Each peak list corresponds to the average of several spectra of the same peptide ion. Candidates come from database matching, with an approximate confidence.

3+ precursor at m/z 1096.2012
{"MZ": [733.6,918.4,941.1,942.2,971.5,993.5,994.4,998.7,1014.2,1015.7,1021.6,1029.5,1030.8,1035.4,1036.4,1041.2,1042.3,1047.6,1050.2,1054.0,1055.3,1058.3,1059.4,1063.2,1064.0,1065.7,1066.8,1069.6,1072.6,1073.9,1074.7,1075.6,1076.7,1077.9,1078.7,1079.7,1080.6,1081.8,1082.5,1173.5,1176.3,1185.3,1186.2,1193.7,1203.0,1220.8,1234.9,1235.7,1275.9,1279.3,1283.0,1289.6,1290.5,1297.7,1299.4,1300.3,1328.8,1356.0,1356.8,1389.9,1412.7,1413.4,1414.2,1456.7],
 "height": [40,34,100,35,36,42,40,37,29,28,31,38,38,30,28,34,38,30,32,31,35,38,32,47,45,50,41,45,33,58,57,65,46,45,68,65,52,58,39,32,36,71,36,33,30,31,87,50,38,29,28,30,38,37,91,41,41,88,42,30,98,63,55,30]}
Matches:
1) GYGWLLEVEDEDPEDNKPLLEELDIDLK, probability 0.90
Bond coverage: 10 of 27 | Protein match: Protein YIPF4 (Yipf4, Q5M7T4) | Residues: 61-88 | Protein's organism: Rattus norvegicus
Labelled peaks:
- 1297.7: y11
- 941.1: y16^2+
- 998.7: y17^2+
- 1063.2: y18^2+
- 1185.3: y20^2+
- 1234.9: y21^2+
- 1299.4: y22^2+
- 1356.0: y23^2+
- 918.4: b8
- 1047.6: b9
- 1456.7: b25^2+

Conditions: The sample analysed here came from Rattus norvegicus. Fragmentation: CID. Low-resolution MS/MS; allow 0.5 m/z on fragment masses.